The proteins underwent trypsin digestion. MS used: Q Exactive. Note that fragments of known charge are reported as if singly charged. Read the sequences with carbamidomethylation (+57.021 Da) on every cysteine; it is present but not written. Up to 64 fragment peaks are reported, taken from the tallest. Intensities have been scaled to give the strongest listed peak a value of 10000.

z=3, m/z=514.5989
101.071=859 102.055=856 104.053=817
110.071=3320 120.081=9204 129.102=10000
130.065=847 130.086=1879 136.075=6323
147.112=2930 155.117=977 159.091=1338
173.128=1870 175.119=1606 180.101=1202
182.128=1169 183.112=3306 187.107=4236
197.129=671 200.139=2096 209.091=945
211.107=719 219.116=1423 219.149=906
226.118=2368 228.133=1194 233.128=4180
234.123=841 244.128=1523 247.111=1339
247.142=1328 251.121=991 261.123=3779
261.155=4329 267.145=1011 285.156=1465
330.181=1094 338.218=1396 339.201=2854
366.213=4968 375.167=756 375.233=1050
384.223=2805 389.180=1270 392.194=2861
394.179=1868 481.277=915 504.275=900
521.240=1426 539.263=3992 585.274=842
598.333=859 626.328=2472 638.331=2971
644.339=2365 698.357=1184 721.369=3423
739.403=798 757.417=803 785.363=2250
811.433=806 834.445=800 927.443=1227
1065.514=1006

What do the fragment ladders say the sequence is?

The precursor sits at m/z 514.5989 with charge 3+, so the neutral mass is 1540.775 Da.

From a start of water plus a proton (19.018), the y ions read from the C-terminal end:
y1 147.112: +128.094 = K
y2 261.155: +114.043 = N
y3 392.194: +131.039 = M
y4 539.263: +147.069 = F
y5 638.331: +99.068 = V
y6 785.363: +147.032 = M(+15.99)
MH+ exceeds the last y ion by 756.42, corresponding to an unresolved gap

Stepping through the b ions from the N-terminus, beginning from a proton (1.007):
b2 228.133: +227.126 = a gap that may be A + R, or L/I + N, or Q + V (this step gives no order)
b3 285.156: +57.023 = G
b4 384.223: +99.067 = V
b5 481.277: +97.054 = P
b6 644.339: +163.062 = Y
b7 757.417: +113.078 = L/I

Sequence with mass gaps: [227.126 Da]GVPYLM[Oxidation]VFMNK. I and L are not distinguished.

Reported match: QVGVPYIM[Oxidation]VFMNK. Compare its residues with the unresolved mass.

QV weighs 227.127, for the gap of 227.126.
The whole peptide comes to 1540.778 Da, against 1540.775 measured.

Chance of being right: 99%
Identified fragments: {"a1": 101.071, "M immonium": 104.053, "F immonium": 120.081, "y1-18": 129.102, "y1-17": 130.086, "Y immonium": 136.075, "y1": 147.112, "internal VP": 197.129, "a2": 200.139, "b2-17": 211.107, "internal M[Oxidation]V-28": 219.116, "internal VF-28": 219.149, "b2": 228.133, "internal PY-28": 233.128, "y2-17": 244.128, "internal M[Oxidation]V": 247.111, "internal VF": 247.142, "internal PY": 261.123, "y2": 261.155, "b3-18": 267.145, "b3": 285.156, "b4-18": 366.213, "y3-17": 375.167, "b4": 384.223, "y3": 392.194, "internal M[Oxidation]VF": 394.179, "b5": 481.277, "internal PYIM[Oxidation]": 521.240, "y4": 539.263, "b6-18": 626.328, "y5": 638.331, "b6": 644.339, "y6-64": 721.369, "b7": 757.417, "y6": 785.363}